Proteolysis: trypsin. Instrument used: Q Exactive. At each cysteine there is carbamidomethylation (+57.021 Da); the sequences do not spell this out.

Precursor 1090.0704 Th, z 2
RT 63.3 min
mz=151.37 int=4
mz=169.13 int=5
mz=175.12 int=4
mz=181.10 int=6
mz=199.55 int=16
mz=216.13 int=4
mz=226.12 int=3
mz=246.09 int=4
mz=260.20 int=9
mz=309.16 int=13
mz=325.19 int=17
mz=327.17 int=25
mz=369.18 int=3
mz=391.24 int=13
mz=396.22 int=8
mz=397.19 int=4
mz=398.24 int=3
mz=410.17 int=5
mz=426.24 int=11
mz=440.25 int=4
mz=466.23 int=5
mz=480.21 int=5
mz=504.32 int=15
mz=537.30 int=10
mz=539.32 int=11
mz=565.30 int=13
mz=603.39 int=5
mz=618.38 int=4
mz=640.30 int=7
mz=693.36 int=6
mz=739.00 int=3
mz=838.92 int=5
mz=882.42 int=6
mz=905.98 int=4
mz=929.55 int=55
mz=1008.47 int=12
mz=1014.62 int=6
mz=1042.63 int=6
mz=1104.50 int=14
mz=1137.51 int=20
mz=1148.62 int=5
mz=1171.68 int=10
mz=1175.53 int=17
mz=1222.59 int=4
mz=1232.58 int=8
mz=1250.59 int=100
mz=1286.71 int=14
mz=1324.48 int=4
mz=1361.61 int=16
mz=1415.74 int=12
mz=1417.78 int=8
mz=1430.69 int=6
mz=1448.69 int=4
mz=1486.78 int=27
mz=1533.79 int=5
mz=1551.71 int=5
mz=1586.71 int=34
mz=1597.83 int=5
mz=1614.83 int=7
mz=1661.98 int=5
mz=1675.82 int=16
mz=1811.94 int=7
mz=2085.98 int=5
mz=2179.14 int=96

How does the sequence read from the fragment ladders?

Precursor m/z = 1090.0704, charge = 2+, neutral mass = 2178.126 Da.

y series, C-terminal residue first, counted from water plus a proton (19.018):
y2 260.20: +241.18 = a gap that may be K + L/I (this step gives no order)
y3 391.24: +131.04 = M
y4 504.32: +113.08 = L/I
y5 603.39: +99.07 = V
y ion 929.55: +326.16 = an unresolved gap
y ion 1042.63: +113.08 = L/I
y ion 1171.68: +129.05 = E
y ion 1286.71: +115.03 = D
y ion 1415.74: +129.03 = E
y ion 1486.78: +71.04 = A
y ion 1614.83: +128.05 = Q
From the end of the y ladder to the whole peptide (MH+): 564.30 = an unresolved gap

b series, reading in from the N-terminus, initial value a proton (1.007):
b ion 369.18: +368.17 = an unresolved gap
b ion 466.23: +97.05 = P
b ion 565.30: +99.07 = V
b ion 693.36: +128.06 = Q
b ion 1008.47: +315.11 = a gap that may be E + W (this step gives no order)
b ion 1137.51: +129.04 = E
b ion 1250.59: +113.08 = L/I
b ion 1448.69: +198.10 = a gap that may be P + T (this step gives no order)
b ion 1675.82: +227.13 = a gap that may be A + R, or L/I + N, or Q + V (this step gives no order)

From b 1448.69, y 603.39 and the neutral mass: 128.06 = Q

Combined: <368.17>PVQAEDEL<198.10>QVLM<241.18>. These steps give only the mass of each gap. Leu and Ile weigh the same, so both are written L.

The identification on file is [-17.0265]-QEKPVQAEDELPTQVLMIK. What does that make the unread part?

[-17.0265]-QEK weighs 368.170, for the gap of 368.17.
PT weighs 198.100, for the gap of 198.10.
IK weighs 241.179, for the gap of 241.18.
Whole peptide: calculated 2178.124 Da, measured 2178.126.

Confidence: 0.99
What each peak is: 260.20 is y2 +IK, 391.24 is y3 +M, 504.32 is y4 +L, 603.39 is y5 +V, 929.55 is y8 +PTQ, 1042.63 is y9 +L, 1171.68 is y10 +E, 1286.71 is y11 +D, 1415.74 is y12 +E, 1486.78 is y13 +A, 1614.83 is y14 +Q, 905.98 is y16(2+) +PV, 369.18 is b3 +[-17.0265]-QEK, 466.23 is b4 +P, 565.30 is b5 +V, 693.36 is b6 +Q, 1008.47 is b9 +AED, 1137.51 is b10 +E, 1250.59 is b11 +L, 1448.69 is b13 +PT, 1675.82 is b15 +QV, 1597.83 is y14-NH3, 1232.58 is b11-H2O, 1430.69 is b13-H2O, 537.30 is a5, 1222.59 is a11, 2179.14 is precursor, 309.16 is internal-PTQ-H2O, 325.19 is internal-PVQ, 327.17 is internal-PTQ, 396.22 is internal-PVQA, 426.24 is internal-PTQV, 440.25 is internal-LPTQ, 539.32 is internal-PTQVL, 640.30 is internal-PVQAED